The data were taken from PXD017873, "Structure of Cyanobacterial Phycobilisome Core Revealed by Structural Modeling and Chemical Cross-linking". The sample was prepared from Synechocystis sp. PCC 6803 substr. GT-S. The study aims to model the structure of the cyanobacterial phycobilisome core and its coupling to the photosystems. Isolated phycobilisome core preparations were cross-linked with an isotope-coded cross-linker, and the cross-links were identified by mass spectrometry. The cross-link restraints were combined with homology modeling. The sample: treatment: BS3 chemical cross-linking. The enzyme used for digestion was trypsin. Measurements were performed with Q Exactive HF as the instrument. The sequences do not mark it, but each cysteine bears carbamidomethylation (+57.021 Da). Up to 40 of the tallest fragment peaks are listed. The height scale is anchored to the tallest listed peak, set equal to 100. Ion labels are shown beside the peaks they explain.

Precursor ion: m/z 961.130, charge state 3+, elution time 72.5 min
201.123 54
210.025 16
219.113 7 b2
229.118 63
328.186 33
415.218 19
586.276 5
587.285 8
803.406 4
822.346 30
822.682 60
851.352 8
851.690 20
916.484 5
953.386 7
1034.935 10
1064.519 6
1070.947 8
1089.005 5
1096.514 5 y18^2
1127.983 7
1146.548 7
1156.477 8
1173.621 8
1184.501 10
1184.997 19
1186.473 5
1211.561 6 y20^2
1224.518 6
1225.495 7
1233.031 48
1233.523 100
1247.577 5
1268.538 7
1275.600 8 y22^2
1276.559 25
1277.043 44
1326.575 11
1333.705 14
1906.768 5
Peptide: AFIGAMVNGM[Oxidation]EYLQTFGEDTVPYRR
Reliability: 0.50
Alternatives: AFIGAM[Oxidation]VNGMEYLQTFGEDTVPYRR [0.05]